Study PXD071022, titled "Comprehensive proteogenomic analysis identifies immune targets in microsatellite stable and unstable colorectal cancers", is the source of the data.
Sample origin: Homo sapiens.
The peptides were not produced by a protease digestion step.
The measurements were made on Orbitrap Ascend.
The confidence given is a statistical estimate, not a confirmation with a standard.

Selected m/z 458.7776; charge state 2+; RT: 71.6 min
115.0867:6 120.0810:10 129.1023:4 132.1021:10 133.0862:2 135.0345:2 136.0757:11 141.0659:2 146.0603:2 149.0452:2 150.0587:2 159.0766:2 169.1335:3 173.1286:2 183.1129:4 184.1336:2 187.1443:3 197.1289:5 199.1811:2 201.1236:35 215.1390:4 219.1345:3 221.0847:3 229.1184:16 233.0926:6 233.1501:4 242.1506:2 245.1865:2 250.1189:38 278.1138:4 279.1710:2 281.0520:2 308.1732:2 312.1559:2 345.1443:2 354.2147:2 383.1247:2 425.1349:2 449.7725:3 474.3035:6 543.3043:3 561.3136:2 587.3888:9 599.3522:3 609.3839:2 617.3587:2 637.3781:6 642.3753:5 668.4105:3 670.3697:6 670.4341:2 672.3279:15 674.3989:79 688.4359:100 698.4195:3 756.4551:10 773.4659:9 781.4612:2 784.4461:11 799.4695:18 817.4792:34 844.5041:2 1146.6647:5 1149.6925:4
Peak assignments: 132.1021 y1 +L, 219.1345 y2 +S, 474.3035 y4 +RV, 587.3888 y5 +I, 688.4359 y6 +T, 817.4792 y7 +E, 229.1184 b2 +VE, 599.3522 b5 +TIR, 698.4195 b6 +V, 799.4695 y7-H2O, 312.1559 b3-H2O, 201.1236 a2, 449.7725 precursor-H2O(2+), 187.1443 TI-CO internal, 197.1289 TI-H2O internal, 215.1390 TI internal
Putative peptide: VETIRVSL - 99%
Mods: none
Precursor mass error: +1.9 ppm
Cleavages seen: 7 of 7
Source protein: Protein mono-ADP-ribosyltransferase PARP9 (PARP9, Q8IXQ6)
Position in protein: 256-263
Precursor neutral mass: 915.541 Da
Apparently also in the isolation window: AAVPRAAFL/2 at m/z 458.28, with 242.1506 b3, 279.1710 y2, 637.3781 b7, 674.3989 y6, 773.4659 y7, 784.4461 b8, 844.5041 y8